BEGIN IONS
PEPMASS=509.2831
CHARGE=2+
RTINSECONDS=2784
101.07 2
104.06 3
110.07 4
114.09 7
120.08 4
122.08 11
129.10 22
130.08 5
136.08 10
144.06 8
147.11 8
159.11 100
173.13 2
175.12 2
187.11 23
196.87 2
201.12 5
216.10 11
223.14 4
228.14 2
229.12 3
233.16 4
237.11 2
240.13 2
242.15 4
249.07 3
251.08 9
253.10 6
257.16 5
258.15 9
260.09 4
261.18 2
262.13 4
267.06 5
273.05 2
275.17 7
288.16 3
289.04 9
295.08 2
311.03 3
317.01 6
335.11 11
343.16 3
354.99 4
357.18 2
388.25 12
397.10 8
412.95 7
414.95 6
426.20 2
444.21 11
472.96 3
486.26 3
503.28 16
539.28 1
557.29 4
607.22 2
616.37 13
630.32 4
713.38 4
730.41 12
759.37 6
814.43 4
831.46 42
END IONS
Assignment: SVTNIDLQK - near certain, 99%
Elemental formula: C43H76N12O16
Calculated monoisotopic mass: 1016.5502 Da
Precursor mass error: +1.4 ppm
Intensity explained: 61%
Cleavages seen: 7 of 8
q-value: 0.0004
Neutral mass: 1016.552 Da
Fragment assignments:
mz,ion
147.11,y1
275.17,y2
388.25,y3
503.28,y4
616.37,y5
730.41,y6
831.46,y7
187.11,b2
288.16,b3
130.08,y1-17
257.16,y2-18
258.15,y2-17
486.26,y4-17
713.38,y6-17
814.43,y7-17
159.11,a2
173.13,internal VT-28
201.12,internal VT
216.10,internal TN
228.14,internal NI
229.12,internal ID
242.15,internal LQ
343.16,internal NID
357.18,internal DLQ
444.21,internal TNID
101.07,imm. Q

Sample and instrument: Taxon: Paramecium tetraurelia. Experimental condition: material: whole-cell extract; time: beginning of sexual cycle (meiosis); medium: WGP medium, then starved; extract: anti-FLAG immunoprecipitate. Digestion protease: trypsin. The instrument in this experiment was Q Exactive.